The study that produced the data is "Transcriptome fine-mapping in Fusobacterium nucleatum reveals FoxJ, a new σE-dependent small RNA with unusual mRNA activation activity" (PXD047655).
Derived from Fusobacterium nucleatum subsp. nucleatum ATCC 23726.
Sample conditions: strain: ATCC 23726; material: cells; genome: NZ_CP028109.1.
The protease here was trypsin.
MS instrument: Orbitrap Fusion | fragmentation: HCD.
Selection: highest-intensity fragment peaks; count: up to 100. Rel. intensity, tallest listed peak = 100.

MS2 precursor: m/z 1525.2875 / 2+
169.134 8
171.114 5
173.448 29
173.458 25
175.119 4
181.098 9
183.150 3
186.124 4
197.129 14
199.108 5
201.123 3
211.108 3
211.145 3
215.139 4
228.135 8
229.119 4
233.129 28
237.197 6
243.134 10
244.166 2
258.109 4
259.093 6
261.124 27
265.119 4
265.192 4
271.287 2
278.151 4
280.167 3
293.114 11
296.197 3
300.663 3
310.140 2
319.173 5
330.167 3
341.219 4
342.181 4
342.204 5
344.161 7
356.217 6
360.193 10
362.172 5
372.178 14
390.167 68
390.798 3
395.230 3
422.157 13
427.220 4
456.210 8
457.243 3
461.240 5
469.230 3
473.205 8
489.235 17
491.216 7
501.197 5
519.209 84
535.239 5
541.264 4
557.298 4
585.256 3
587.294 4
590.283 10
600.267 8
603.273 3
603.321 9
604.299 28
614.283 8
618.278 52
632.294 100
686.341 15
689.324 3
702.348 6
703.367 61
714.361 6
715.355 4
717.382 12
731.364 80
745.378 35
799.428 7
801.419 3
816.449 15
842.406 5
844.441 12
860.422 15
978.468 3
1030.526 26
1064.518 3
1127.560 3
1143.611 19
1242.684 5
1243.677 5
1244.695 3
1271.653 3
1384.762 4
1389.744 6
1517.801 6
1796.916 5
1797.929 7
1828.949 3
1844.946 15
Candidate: VPYEELIPTYPTEQFVLGIEQGNISGR
Posterior probability: 99%
Mods: none; Elemental formula: C139H213N33O44; Matched intensity: 67%; Backbone bonds with an ion: 16 of 26; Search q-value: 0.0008; Taxon: Fusobacterium nucleatum; Neutral mass: 3048.560 Da
Fragment matches:
a2	169.13
y1	175.12
b2	197.13
y3	319.17
b3-H2O	342.18
internal-PTY-H2O	344.16
internal-ELI	356.22
b3	360.19
internal-PTY	362.17
internal-EEL	372.18
internal-PYE	390.17
internal-YEE	422.16
internal-PTEQ	456.21
a4	461.24
b4	489.24
internal-YPTE	491.22
internal-PYEE	519.21
internal-YEEL	535.24
a5	590.28
b5-H2O	600.27
internal-PTEQF	603.27
y6	603.32
b5	618.28
internal-PYEEL	632.29
internal-PTEQFV	702.35
a6	703.37
y7-NH3	714.36
b6	731.36
internal-PYEELI	745.38
a7	816.45
y8-H2O	842.41
b7	844.44
y8	860.42
y10	1030.53
y11	1143.61
y12	1242.68
y12 isotope	1243.68
y13	1389.74
y14	1517.80
y17	1844.95